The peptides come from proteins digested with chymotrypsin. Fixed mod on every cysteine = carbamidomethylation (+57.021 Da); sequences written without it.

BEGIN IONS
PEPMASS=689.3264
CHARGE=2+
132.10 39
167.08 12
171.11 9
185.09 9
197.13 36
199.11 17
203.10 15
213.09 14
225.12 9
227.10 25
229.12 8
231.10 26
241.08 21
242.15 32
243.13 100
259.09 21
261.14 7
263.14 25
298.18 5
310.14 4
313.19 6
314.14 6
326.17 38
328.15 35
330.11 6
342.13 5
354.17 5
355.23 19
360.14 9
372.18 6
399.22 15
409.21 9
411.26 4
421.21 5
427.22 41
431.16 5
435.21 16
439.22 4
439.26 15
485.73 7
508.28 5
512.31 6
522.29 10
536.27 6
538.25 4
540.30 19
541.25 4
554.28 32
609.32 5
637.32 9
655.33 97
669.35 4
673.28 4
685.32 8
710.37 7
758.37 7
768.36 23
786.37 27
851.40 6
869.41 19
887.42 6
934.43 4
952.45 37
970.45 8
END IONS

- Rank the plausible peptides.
  1. TPEVLDMTTEEL: near certain

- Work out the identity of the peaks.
  132.10  y1
171.11  a2
185.09  int(TT-H2O)
199.11  b2
203.10  int(TT)
213.09  int(TE-H2O)
227.10  int(PE)
229.12  int(EV)
231.10  int(TE)
241.08  int(EE-H2O)
243.13  y2-H2O
259.09  int(EE)
261.14  y2
310.14  b3-H2O
326.17  int(PEV)
328.15  b3
342.13  int(TEE-H2O)
360.14  int(TEE)
372.18  y3-H2O
399.22  a4
409.21  b4-H2O
427.22  b4
439.26  int(PEVL)
512.31  a5
522.29  b5-H2O
540.30  b5
554.28  int(PEVLD)
637.32  b6-H2O
655.33  b6
685.32  int(PEVLDM)
758.37  a7
768.36  b7-H2O
786.37  b7
869.41  b8-H2O
887.42  b8
970.45  b9-H2O

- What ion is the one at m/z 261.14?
  Ion y2 is the peak at m/z 261.14: the last 2 residues (EL), charge 1+.

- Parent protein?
  Large ribosomal subunit protein uL10 (rplp-0, Q93572), residues 200 to 211.

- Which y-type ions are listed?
  y1 and y2.

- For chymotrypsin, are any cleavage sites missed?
  1, located after L5.